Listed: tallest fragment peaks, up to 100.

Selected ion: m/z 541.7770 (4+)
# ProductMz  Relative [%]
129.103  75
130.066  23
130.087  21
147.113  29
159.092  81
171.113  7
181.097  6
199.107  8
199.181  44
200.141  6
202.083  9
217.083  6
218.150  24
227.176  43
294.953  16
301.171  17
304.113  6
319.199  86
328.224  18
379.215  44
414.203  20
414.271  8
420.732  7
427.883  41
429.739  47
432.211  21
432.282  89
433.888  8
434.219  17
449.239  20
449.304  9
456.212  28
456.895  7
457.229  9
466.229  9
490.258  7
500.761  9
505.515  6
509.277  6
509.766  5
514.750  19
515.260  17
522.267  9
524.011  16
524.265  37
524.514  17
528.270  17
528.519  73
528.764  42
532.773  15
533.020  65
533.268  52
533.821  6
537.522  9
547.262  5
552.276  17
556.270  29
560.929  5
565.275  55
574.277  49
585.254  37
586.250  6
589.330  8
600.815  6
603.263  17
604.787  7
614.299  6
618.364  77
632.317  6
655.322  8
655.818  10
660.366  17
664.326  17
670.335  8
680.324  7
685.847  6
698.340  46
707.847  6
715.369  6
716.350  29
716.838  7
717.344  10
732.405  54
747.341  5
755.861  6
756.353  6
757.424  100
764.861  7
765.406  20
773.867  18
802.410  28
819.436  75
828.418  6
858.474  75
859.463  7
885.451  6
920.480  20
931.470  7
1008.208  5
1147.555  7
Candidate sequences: {"ESKEEIKSDTPTSNWLTAK": "firm"}
Molecular formula: C93H150N24O35
Precursor error: +4.3 ppm
Intensity explained: 51%
Source protein: Homeobox protein Hox-D10 (HOXD10, P28358)
Measured neutral mass: 2163.079 Da
Order taken from the database: E1-S2, K3-E5, K7-S8, D9-T10
Fragment annotation: 129.103: y1-H2O, 130.087: y1-NH3, 147.113: y1, 159.092: immonium W, 171.113: internal TP-CO, 181.097: internal TP-H2O, 199.107: internal TP, 200.141: y2-H2O, 202.083: internal SN, 217.083: b2, 218.150: y2, 301.171: y5-NH3²⁺, 304.113: internal SDT, 319.199: y3, 414.271: y4-H2O, 432.211: internal KSDT, 432.282: y4, 456.212: b4-H2O, 457.229: b8-H2O²⁺, 500.761: y9-NH3²⁺, 509.277: y9²⁺, 514.750: b9-H2O²⁺, 515.260: internal NWLT, 537.522: p-NH3⁴⁺, 565.275: b10-H2O²⁺, 574.277: b10²⁺, 585.254: b5-H2O, 603.263: b5, 614.299: b11-NH3²⁺, 618.364: y5, 664.326: b12-H2O²⁺, 698.340: b6-H2O, 707.847: b13-H2O²⁺, 715.369: y6-NH3, 716.350: b6, 716.838: b13²⁺, 717.344: b13²⁺ isotope, 732.405: y6, 764.861: b14-H2O²⁺, 773.867: b14²⁺, 802.410: y7-NH3, 819.436: y7, 920.480: y8, 931.470: b8, 1147.555: b10

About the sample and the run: Organism: Homo sapiens. Digested with trypsin. Fragment ions were generated by HCD.